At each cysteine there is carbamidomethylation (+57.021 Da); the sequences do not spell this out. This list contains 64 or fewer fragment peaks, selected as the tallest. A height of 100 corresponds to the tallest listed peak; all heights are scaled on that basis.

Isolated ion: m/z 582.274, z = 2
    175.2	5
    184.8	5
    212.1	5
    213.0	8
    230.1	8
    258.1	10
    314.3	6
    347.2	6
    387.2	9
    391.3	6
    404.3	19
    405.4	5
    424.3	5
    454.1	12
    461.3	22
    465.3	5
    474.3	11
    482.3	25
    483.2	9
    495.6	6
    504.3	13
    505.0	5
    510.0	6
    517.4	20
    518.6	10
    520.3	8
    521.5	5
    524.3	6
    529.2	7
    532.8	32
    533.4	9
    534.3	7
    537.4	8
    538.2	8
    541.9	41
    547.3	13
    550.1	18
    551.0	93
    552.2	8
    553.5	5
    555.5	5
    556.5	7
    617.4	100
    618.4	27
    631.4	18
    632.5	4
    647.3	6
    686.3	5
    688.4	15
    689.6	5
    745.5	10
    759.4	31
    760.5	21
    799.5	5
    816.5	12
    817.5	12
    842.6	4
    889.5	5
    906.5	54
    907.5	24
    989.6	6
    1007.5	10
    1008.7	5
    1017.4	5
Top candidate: EKM[Oxidation]LLETM[Oxidation]H [secure]
Elemental formula: C48H82N12O17S2 | Calculated monoisotopic mass: 1162.5362 Da | Explained intensity: 23% | Backbone bonds with an ion: 4 of 8 | Neutral mass: 1162.533 Da | Order not shown by the fragments: E1-K2, T7-H9
Peak labels:
y3+: 404.3
y4+: 533.4
y6+: 759.4
y7+: 906.5
y7++: 454.1
b2+: 258.1
b5+: 631.4
y8-NH3+: 1017.4
b3-H2O+: 387.2
a2+: 230.1
b5+ isotope: 632.5
y7+ isotope: 907.5

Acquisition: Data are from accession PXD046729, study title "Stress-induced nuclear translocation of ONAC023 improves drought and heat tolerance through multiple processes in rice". The biological source of the sample is Oryza sativa. Sample details: strain: Zhonghua 11 (japonica); material: seedlings; extract: anti-FLAG immunoprecipitation, in-gel trypsin digest. Spectra from LTQ Orbitrap Velos. The fragment scans are low resolution (about ±0.5 m/z).